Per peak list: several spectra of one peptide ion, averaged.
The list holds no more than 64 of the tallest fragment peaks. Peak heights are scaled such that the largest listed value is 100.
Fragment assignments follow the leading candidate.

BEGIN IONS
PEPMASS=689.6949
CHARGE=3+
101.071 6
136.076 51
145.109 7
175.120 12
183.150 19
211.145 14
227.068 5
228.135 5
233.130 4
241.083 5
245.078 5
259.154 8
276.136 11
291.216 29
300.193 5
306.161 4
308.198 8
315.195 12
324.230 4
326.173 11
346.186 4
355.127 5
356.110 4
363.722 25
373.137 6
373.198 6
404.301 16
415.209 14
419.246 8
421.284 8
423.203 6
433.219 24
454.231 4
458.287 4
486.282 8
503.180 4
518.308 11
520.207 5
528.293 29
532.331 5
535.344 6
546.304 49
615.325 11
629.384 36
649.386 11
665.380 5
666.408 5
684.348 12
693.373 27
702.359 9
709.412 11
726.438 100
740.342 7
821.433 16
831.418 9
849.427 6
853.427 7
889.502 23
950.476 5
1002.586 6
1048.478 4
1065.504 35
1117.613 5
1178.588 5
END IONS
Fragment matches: 175.120: y_1 +R, 306.161: y_2 +M, 419.246: y_3 +I, 532.331: y_4 +I, 629.384: y_5 +P, 315.195: y_5++, 726.438: y_6 +P, 363.722: y_6++, 889.502: y_7 +Y, 1002.586: y_8 +L, 1117.613: y_9 +D, 259.154: b_1 +[iTRAQ4plex]-N, 346.186: b_2 +S, 433.219: b_3 +S, 546.304: b_4 +I, 693.373: b_5 +F, 821.433: b_6 +Q, 950.476: b_7 +E, 1065.504: b_8 +D, 1178.588: b_9 +L, 709.412: y_6-NH3, 615.325: y_10-NH3++, 415.209: b_3-H2O, 528.293: b_4-H2O, 1048.478: b_8-NH3, 518.308: a_4, 665.380: a_5, 183.150: PI-CO internal, 211.145: PI internal, 227.068: ED-H2O internal, 245.078: ED internal, 276.136: FQ internal, 308.198: PPI internal, 324.230: PII internal, 355.127: QED-H2O internal, 373.137: QED internal, 421.284: PPII internal, 520.207: FQED internal, 101.071: immonium Q, 136.076: immonium Y, 145.109: whole tag
Plausible peptides:
  [iTRAQ4plex]-NSSIFQEDLYPPIIMR, 0.99
Theoretical neutral mass: 2066.0628 Da
Share of listed intensity explained: 78%
Bonds covered: 15 of 15
Residues whose order the peaks leave open: none

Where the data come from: Sample: Plasmodium falciparum. Fragmentation method: HCD.